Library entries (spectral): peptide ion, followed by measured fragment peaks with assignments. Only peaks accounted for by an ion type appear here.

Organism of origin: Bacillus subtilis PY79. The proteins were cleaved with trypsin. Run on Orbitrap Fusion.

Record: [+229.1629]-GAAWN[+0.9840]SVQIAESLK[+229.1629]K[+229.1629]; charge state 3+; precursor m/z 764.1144
159.092 = 66 imm W; 230.171 = 615 whole tag; 287.193 = 79 b1; 330.235 = 97 a2; 358.230 = 195 b2; 376.277 = 230 y1; 401.272 = 96 a3; 429.267 = 372 b3; 587.352 = 116 a4; 615.347 = 251 b4;
730.375 = 580 b5; 733.536 = 167 y2; 799.396 = 139 b6-H2O; 817.407 = 362 b6; 846.620 = 107 y3; 916.475 = 191 b7; 933.652 = 302 y4; 1044.534 = 202 b8; 1062.695 = 203 y5; 1133.732 = 394 y6;
1246.817 = 160 y7; 1374.873 = 113 y8; 1560.985 = 208 y10; 1676.003 = 100 y11; 2290.346 = 1000 parent
How sure: firm

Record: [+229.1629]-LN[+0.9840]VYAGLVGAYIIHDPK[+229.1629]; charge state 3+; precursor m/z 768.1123
110.071 = 179 imm H; 136.076 = 179 imm Y; 230.171 = 427 whole tag; 343.255 = 100 b1; 376.277 = 346 y1; 458.282 = 250 b2; 473.330 = 1000 y2; 588.356 = 83 y3; 703.384 = 133 b4-NH3; 725.416 = 90 y4;
848.474 = 253 b6; 961.558 = 166 b7
How sure: firm

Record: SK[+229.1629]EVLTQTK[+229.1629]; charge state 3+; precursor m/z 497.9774
230.170 = 1000 whole tag; 376.277 = 765 y1; 445.299 = 296 b2; 477.325 = 548 y2; 546.346 = 160 a3; 574.340 = 879 b3; 588.357 = 147 y3-NH3; 605.384 = 202 y3; 673.407 = 414 b4; 706.432 = 320 y4;
786.495 = 95 b5
How sure: firm

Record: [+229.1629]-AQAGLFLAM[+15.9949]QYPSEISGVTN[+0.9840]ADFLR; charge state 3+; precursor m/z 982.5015
120.081 = 137 imm F; 136.076 = 54 imm Y; 175.119 = 109 y1; 219.080 = 33 int AM[+15.9949]; 230.171 = 90 whole tag; 276.102 = 86 int M[+15.9949]Q; 296.125 = 76 int PSE-H2O; 301.208 = 44 b1; 314.135 = 83 int PSE; 347.139 = 41 int AM[+15.9949]Q;
429.267 = 72 b2; 435.273 = 254 y3; 500.304 = 71 b3; 557.326 = 239 b4; 621.337 = 501 y5; 642.415 = 126 a5; 670.411 = 662 b5; 736.364 = 140 y6; 789.484 = 115 a6; 817.479 = 1000 b6;
837.412 = 102 y7; 902.566 = 67 a7; 930.563 = 485 b7; 993.502 = 94 y9; 1001.600 = 359 b8; 1080.533 = 189 y10; 1084.636 = 60 b9-CH4SO; 1148.635 = 50 b9; 1193.616 = 88 y11; 1212.698 = 84 b10-CH4SO;
1276.695 = 40 b10; 1506.743 = 184 y14
How sure: firm

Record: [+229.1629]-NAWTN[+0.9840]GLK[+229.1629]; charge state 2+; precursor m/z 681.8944
230.170 = 1000 whole tag; 316.219 = 129 a1; 344.214 = 473 b1; 376.276 = 443 y1; 387.256 = 265 a2; 415.251 = 449 b2; 489.361 = 88 y2; 546.382 = 818 y3; 573.336 = 124 a3; 601.331 = 174 b3;
661.410 = 239 y4; 702.379 = 100 b4; 762.459 = 141 y5; 817.406 = 280 b5
How sure: firm